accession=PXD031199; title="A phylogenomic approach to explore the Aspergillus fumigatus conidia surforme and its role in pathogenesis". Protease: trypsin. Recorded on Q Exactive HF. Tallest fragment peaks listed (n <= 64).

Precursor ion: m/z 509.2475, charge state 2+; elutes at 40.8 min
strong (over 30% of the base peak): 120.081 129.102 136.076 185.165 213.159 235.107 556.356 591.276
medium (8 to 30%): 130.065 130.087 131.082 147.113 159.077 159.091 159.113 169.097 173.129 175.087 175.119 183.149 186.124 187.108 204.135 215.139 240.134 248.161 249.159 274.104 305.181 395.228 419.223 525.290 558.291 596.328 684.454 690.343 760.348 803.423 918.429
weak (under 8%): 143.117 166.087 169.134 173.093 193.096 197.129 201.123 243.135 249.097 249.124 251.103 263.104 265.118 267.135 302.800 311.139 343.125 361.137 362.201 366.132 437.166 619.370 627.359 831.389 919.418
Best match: VSASDYFTK
Confidence: confident, 99%
PTMs: none
Formula: C46H68N10O16
Calculated monoisotopic mass: 1016.4815 Da
Cleavages seen: 7 of 8
Precursor neutral mass: 1016.480 Da
Assignments:
  136.076 Y immonium
  129.102 y1-H2O
  120.081 F immonium
  159.113 a2
  147.113 y1
  395.228 y3
  248.161 y2
  130.087 y1-NH3
  918.429 y8
  187.108 b2
  240.134 b3-H2O
  169.097 b2-H2O
  558.291 y4
  760.348 y6
  274.104 int(ASD)
  361.137 int(SASD)
  831.389 y7
  437.166 int(ASDY)
  366.132 int(SDY)